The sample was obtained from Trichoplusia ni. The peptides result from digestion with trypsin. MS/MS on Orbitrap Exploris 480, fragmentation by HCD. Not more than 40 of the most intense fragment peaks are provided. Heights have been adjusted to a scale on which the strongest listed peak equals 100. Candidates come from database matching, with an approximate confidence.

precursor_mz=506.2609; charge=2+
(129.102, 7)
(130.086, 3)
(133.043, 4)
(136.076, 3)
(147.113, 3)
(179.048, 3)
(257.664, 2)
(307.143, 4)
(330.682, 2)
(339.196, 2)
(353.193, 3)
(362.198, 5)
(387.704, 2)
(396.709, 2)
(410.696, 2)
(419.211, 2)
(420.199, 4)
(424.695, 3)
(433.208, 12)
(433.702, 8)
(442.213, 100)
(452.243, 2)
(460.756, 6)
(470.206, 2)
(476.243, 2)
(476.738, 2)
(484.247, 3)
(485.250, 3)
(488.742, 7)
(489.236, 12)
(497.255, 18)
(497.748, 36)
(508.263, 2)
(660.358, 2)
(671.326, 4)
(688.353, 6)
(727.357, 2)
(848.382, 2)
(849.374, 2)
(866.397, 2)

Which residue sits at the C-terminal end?
That is lysine (K).

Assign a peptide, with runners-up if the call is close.
QRRTYC(+57.02)K (confidence 98%)

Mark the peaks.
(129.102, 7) y_1-H2O
(130.086, 3) y_1-NH3
(133.043, 4) immonium C(cam)
(136.076, 3) immonium Y
(147.113, 3) y_1
(179.048, 3) n/a
(257.664, 2) n/a
(307.143, 4) y_2
(330.682, 2) n/a
(339.196, 2) n/a
(353.193, 3) b_5 2+
(362.198, 5) n/a
(387.704, 2) n/a
(396.709, 2) n/a
(410.696, 2) n/a
(419.211, 2) n/a
(420.199, 4) n/a
(424.695, 3) b_6-NH3 2+
(433.208, 12) b_6 2+
(433.702, 8) n/a
(442.213, 100) n/a
(452.243, 2) n/a
(460.756, 6) n/a
(470.206, 2) y_3
(476.243, 2) n/a
(476.738, 2) n/a
(484.247, 3) n/a
(485.250, 3) n/a
(488.742, 7) n/a
(489.236, 12) n/a
(497.255, 18) parent-H2O 2+
(497.748, 36) parent-NH3 2+
(508.263, 2) n/a
(660.358, 2) n/a
(671.326, 4) n/a
(688.353, 6) b_5-NH3
(727.357, 2) y_5
(848.382, 2) b_6-NH3
(849.374, 2) n/a
(866.397, 2) n/a

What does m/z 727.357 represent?
Identity of m/z 727.357: y_5 - the last 5 residues (RTYCK), charge 1+.

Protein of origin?
60S ribosomal protein L44 (LOC113497181, A0A7E5VVU2), residues 7 to 13.